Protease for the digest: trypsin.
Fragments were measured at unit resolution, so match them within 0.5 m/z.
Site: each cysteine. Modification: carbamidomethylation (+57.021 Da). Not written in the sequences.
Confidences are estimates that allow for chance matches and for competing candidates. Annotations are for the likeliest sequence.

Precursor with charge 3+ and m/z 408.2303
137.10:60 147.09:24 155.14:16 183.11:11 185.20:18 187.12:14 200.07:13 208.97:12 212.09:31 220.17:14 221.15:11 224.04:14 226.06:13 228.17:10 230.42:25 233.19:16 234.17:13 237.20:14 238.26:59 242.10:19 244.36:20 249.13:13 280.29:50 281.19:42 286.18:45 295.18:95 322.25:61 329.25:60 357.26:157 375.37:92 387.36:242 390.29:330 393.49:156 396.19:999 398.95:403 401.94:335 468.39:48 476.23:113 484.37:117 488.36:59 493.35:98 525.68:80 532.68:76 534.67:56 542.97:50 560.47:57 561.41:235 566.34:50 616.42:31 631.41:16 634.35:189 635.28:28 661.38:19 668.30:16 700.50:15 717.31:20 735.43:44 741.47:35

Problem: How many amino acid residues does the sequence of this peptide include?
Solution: Residues: 11.

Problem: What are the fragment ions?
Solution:
329.25,y3 +SSK[Label:13C(6)15N(2)]
476.23,y4 +F
634.35,y6 +GT
735.43,y7 +T
493.35,y9^2 +HL
561.41,y10^2 +K[Label:13C(6)15N(2)]
238.26,b2 +TK[Label:13C(6)15N(2)]
375.37,b3 +H
488.36,b4 +L
295.18,b5^2 +T
280.29,y5-18^2
484.37,y9-18^2
357.26,b3-18
286.18,b5-18^2
401.94,precursor-18^3
635.28,y6 iso1

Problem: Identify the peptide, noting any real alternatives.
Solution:
#1 TK[Label:13C(6)15N(2)]HLTGTFSSK[Label:13C(6)15N(2)], very high, 99%

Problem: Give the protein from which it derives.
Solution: Uncharacterized protein (NWMN_0677, A0A0H3K7H0), residues 49 to 59.

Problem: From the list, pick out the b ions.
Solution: b2, b3, b4 and b5.

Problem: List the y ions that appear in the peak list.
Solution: y3, y4, y6, y7, y9 and y10.